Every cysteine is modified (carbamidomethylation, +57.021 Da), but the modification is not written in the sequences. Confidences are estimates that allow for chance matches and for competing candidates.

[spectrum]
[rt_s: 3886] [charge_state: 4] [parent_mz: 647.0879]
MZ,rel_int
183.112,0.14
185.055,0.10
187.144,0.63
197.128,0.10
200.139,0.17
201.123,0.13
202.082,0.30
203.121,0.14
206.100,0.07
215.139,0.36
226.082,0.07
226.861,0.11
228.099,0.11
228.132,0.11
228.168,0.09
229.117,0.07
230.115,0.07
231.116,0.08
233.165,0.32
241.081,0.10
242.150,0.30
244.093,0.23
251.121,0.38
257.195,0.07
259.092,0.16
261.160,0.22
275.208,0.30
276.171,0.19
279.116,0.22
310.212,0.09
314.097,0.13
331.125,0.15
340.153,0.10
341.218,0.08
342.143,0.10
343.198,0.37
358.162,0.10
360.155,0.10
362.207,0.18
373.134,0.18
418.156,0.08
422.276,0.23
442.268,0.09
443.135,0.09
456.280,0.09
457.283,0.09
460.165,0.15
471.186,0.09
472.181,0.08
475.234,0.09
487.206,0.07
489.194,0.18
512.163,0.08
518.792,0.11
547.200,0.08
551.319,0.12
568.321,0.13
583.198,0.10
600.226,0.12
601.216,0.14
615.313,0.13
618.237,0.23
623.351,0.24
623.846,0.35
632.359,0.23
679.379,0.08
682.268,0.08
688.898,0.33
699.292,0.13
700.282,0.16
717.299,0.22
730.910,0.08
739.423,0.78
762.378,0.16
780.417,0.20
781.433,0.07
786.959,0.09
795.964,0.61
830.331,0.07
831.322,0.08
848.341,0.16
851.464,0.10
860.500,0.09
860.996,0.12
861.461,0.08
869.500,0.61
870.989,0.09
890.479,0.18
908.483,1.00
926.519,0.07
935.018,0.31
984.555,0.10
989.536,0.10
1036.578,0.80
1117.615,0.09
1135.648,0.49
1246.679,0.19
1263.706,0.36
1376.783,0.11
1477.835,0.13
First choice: ASSNEEVMFLTIQVKGATQEFKK
Match probability: 99%
Modified residues: none
Molecular formula: C114H185N29O37S
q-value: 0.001
Source protein: Alpha-2-macroglobulin (A2M, F6RI47)
Protein positions: 94-116
Organism: Equus caballus
Residues whose order the peaks leave open: A1-N4, A17-T18
Interpreted peaks: internal LT-CO 187.144 | internal LT-H2O 197.128 | internal QV-CO 200.139 | internal EV-CO 201.123 | internal SN 202.082 | internal VM-CO 203.121 | internal LT 215.139 | internal NE-H2O 226.082 | b_3-H2O 228.099 | internal QV 228.132 | internal EV 229.117 | internal TQ 230.115 | internal VM 231.116 | internal FL-CO 233.165 | internal EE-H2O 241.081 | internal IQ 242.150 | internal NE 244.093 | internal MF-CO 251.121 | y_2-H2O 257.195 | internal EE 259.092 | internal FL 261.160 | y_2 275.208 | internal FK 276.171 | internal MF 279.116 | internal SNE 331.125 | internal EEV-H2O 340.153 | internal IQV 341.218 | b_4-H2O 342.143 | internal TIQ 343.198 | internal EEV 358.162 | b_4 360.155 | internal FLT 362.207 | internal NEE 373.134 | internal SSNE 418.156 | y_3 422.276 | internal TIQV 442.268 | internal LTIQ 456.280 | internal SNEE 460.165 | b_5-H2O 471.186 | b_5 489.194 | y_9^2+ 518.792 | y_4 551.319 | b_6-H2O 600.226 | b_6-NH3 601.216 | b_6 618.237 | y_11-H2O^2+ 623.351 | y_11-NH3^2+ 623.846 | y_11^2+ 632.359 | y_5 679.379 | y_12^2+ 688.898 | b_7-H2O 699.292 | b_7-NH3 700.282 | b_7 717.299 | y_13-NH3^2+ 730.910 | y_13^2+ 739.423 | y_14-H2O^2+ 786.959 | y_14^2+ 795.964 | b_8-H2O 830.331 | b_8-NH3 831.322 | b_8 848.341 | y_7 851.464 | y_15-H2O^2+ 860.500 | y_15-H2O^2+ isotope 860.996 | y_15^2+ 869.500 | y_8-H2O 890.479 | y_8 908.483 | y_16^2+ 935.018 | y_17^2+ 984.555 | y_9 1036.578 | y_10 1135.648 | y_11-NH3 1246.679 | y_11 1263.706 | y_12 1376.783 | y_13 1477.835

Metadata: Species sampled: Equus caballus. Conditions of this sample: health: non-pregnant; time: day 14 post-ovulation. The digestion used trypsin. MS2 fragmentation method: HCD.